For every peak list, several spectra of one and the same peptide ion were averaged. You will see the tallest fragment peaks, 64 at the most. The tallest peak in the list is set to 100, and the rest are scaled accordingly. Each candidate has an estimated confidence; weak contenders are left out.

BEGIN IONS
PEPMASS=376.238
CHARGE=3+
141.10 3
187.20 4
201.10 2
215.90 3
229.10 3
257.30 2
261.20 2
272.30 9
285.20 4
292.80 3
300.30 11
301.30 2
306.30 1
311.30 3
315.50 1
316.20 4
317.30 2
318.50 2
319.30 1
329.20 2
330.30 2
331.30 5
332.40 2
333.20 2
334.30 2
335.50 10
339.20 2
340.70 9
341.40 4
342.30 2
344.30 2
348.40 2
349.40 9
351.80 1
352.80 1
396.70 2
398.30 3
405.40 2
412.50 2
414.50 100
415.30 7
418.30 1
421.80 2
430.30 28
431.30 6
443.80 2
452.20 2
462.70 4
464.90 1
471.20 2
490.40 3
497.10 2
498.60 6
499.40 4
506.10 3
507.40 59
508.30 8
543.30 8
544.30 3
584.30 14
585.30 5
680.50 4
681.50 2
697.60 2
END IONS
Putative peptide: ITKAVALWPK (confidence 0.90); or ITKAVALPWK (confidence 0.05)
These differ by one swap of neighbours.
Theoretical neutral mass: 1125.6910 Da | Matched intensity: 63% | Bonds covered: 4 of 9
Fragment ions for the leading candidate: 414.50: b4 | 507.40: y9^2 | 430.30: y3 | 584.30: b6 | 349.40: b7^2 | 340.70: b7-NH3^2 or b7-H2O^2 | 272.30: y4^2 | 543.30: y4 | 431.30: y3 iso1 | 585.30: b6 iso1 | 187.20: a2 | 292.80: b6^2 | 544.30: y4 iso1

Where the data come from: This sample is of Schizosaccharomyces pombe origin. The experiment used CID for fragmentation. MS2 resolution: low (0.5 m/z tolerance).